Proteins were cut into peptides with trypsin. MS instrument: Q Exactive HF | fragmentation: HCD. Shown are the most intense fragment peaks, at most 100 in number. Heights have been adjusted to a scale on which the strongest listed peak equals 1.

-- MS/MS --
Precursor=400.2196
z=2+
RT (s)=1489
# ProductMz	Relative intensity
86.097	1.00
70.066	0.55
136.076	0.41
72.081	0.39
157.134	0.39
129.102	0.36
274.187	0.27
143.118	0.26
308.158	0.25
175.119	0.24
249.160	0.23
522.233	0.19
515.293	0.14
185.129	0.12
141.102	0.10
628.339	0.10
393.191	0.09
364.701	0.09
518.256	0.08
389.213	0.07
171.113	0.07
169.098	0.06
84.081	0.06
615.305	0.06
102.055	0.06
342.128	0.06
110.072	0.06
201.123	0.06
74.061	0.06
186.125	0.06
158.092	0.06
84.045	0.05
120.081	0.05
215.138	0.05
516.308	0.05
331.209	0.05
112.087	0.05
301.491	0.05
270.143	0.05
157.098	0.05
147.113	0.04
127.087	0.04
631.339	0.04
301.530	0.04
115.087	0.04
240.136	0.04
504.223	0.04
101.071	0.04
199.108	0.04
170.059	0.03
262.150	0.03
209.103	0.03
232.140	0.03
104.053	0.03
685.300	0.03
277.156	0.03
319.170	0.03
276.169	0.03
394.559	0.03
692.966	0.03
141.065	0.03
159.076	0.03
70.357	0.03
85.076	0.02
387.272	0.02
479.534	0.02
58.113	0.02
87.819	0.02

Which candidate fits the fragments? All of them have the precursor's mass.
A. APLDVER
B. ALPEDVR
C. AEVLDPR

Candidate B, ALPEDVR.

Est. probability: 99%
Fragment assignments:
  86.097 imm. L/I
  70.066 imm. P
  72.081 imm. V
  157.134 a2
  274.187 y2
  308.158 y5^2
  175.119 y1
  185.129 b2
  364.701 y6^2
  518.256 y4
  389.213 y3
  615.305 y5
  102.055 imm. E
  342.128 internal-PED
  158.092 y1-NH3
  84.045 imm. E-H2O
  112.087 imm. R-NH3